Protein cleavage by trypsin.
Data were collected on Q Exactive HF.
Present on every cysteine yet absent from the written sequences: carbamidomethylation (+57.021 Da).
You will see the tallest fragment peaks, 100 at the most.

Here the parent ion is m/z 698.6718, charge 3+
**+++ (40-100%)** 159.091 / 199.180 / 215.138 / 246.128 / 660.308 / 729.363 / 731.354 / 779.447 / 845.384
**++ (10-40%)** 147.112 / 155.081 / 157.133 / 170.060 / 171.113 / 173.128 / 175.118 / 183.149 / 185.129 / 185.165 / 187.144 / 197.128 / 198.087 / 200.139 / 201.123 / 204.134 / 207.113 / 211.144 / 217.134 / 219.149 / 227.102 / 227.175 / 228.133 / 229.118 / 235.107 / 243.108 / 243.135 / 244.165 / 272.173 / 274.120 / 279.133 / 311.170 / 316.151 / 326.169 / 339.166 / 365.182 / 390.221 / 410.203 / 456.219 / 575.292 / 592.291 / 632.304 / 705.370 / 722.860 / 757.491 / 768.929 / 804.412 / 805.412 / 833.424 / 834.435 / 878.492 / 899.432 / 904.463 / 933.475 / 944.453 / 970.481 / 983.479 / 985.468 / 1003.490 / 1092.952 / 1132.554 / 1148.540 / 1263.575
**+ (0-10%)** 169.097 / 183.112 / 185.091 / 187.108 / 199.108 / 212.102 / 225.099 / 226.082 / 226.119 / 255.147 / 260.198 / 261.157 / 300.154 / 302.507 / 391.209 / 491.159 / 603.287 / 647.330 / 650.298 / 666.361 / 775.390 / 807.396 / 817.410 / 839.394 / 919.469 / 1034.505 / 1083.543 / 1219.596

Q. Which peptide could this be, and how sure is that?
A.
- QNLAASFVN(deam)GFVNAGFGHDK (0.98)

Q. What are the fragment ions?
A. 147.112 is y1, 225.099 is b2-H2O, 226.082 is b2-NH3, 243.108 is b2, 339.166 is b3-NH3, 410.203 is b4-NH3, 456.219 is y4, 603.287 is y5, 660.308 is y6, 731.354 is y7, 845.384 is y8, 944.453 is y9, 983.479 is y19++, 985.468 is b10-H2O, 1003.490 is b10, 1132.554 is b11-H2O, 1148.540 is y11, 1263.575 is y12

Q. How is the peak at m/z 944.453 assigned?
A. m/z 944.453 corresponds to y9, i.e. the last 9 residues (VNAGFGHDK), charge 1+.

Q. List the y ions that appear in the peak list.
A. y1, y4, y5, y6, y7, y8, y9, y11, y12 and y19.